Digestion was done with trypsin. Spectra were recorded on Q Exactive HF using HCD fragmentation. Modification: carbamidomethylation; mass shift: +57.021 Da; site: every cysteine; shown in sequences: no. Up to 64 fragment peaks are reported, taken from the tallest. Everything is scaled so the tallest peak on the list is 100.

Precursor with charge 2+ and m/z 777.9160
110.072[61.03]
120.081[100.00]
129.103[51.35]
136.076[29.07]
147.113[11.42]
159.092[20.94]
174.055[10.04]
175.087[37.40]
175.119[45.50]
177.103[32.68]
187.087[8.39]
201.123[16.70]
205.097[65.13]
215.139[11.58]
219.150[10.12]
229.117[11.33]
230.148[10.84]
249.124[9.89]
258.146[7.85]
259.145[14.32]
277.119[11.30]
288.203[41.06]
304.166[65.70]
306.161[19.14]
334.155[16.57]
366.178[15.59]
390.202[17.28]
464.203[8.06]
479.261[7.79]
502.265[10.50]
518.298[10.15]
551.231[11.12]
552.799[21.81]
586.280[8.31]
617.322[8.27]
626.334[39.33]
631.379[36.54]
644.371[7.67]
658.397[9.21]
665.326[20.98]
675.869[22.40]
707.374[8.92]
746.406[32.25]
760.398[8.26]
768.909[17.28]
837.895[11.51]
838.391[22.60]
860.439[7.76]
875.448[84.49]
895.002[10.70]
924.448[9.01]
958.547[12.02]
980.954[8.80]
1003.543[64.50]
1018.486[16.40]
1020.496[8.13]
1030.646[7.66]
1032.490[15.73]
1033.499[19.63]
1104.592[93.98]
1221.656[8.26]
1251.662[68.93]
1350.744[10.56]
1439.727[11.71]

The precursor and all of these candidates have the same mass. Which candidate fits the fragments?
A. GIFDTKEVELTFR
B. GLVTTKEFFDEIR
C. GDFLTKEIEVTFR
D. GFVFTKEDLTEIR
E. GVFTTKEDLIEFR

(D)
b and y ions matched: 2 for A, 2 for B, 2 for C, 15 for D and 7 for E.

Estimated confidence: very strong
Ions assigned: 120.08: immonium F | 175.12: y1 | 177.10: a2 | 187.09: b2-H2O | 201.12: internal DL-CO | 205.10: b2 | 215.14: internal LT | 229.12: internal DL | 230.15: internal TK | 249.12: internal FT | 258.15: internal KE | 288.20: y2 | 304.17: b3 | 518.30: y4 | 552.80: y9++ | 617.32: y10-H2O++ | 626.33: y10++ | 631.38: y5 | 675.87: y11++ | 746.41: y6 | 768.91: p-H2O++ | 875.45: y7 | 924.45: b8 | 1003.54: y8 | 1104.59: y9 | 1251.66: y10